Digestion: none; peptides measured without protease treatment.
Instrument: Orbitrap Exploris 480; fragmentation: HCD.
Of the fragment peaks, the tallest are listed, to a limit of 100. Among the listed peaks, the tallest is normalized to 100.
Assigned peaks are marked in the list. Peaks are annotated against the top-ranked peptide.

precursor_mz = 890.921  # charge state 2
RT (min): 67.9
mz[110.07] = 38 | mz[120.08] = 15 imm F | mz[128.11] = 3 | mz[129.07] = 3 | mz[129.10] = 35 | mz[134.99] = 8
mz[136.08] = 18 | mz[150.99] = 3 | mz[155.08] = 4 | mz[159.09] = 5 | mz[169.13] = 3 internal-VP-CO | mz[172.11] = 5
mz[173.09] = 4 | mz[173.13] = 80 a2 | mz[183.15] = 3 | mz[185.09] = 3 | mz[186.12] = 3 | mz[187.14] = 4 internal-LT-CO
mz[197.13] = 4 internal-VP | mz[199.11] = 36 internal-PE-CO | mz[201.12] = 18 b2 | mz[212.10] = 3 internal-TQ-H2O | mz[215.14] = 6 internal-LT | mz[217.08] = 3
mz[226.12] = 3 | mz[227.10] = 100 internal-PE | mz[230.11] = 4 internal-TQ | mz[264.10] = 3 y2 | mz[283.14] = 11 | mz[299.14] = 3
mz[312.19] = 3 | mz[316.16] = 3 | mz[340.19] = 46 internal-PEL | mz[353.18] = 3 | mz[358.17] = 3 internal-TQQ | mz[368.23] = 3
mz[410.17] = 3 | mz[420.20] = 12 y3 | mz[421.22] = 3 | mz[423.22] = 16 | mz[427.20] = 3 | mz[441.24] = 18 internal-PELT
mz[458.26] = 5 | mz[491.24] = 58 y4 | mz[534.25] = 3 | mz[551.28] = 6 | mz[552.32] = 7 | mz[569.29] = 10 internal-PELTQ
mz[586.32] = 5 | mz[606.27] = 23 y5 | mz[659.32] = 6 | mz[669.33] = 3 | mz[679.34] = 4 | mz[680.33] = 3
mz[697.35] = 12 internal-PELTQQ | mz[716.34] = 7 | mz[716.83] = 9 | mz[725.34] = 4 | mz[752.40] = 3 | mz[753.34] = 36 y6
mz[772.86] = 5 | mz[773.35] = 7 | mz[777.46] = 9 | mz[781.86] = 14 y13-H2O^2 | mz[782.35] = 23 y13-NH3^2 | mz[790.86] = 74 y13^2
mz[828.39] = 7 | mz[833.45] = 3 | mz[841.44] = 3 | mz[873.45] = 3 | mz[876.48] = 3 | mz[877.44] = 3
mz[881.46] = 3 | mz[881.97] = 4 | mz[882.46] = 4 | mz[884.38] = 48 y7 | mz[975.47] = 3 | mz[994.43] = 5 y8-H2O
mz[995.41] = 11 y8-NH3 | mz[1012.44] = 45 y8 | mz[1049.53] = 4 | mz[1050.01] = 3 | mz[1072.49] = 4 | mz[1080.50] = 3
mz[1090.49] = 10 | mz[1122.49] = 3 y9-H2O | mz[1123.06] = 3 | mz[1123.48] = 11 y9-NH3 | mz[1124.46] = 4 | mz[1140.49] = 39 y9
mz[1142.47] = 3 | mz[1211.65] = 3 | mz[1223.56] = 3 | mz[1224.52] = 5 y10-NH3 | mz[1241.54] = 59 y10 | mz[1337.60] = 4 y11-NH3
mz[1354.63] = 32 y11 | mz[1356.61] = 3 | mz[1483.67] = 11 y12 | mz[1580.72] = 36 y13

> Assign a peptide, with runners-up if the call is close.
* TVPELTQQMFDARNM (confidence 99%)

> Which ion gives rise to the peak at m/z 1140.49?
Identity of m/z 1140.49: y9 - the last 9 residues (QQMFDARNM), charge 1+.

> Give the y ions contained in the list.
y2, y3, y4, y5, y6, y7, y8, y9, y10, y11, y12 and y13.

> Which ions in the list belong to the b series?
b2.